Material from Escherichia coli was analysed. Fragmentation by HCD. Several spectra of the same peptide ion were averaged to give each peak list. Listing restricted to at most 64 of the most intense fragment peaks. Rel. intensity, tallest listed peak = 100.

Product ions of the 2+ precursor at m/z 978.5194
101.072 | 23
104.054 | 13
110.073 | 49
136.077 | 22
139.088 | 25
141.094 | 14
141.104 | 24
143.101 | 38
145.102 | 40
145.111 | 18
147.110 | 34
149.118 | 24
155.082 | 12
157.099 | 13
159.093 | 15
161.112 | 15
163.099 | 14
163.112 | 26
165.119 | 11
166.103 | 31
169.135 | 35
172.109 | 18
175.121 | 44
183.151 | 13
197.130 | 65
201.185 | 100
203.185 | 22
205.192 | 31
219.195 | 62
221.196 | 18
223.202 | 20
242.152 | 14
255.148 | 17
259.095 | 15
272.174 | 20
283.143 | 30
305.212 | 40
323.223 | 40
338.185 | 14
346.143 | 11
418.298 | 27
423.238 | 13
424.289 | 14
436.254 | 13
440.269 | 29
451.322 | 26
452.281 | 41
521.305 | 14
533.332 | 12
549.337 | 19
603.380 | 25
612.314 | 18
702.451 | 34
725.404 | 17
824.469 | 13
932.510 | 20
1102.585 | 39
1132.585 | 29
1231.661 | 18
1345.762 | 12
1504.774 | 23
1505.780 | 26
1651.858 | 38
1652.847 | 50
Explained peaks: imm. Q (101.072), imm. Y (136.077), y(1)+ (175.121), y(2)-NH3+ (255.148), y(2)+ (272.174), tag ion (305.212), a(1)+ (424.289), b(1)+ (452.281), b(2)+ (612.314), b(3)+ (725.404), b(4)+ (824.469), y(8)+ (932.510), y(10)+ (1132.585), y(11)+ (1231.661), y(13)+ (1504.774), y(13)+ iso1 (1505.780)
Best candidate: [iTRAQ8plex]-FC[Carbamidomethyl]LVAEGQAQLYPR (confident, 99%)
Molecular formula: C81[13C]7H138N23[15N]O24S
Monoisotopic mass: 1955.0242 Da
Protein's organism: Escherichia coli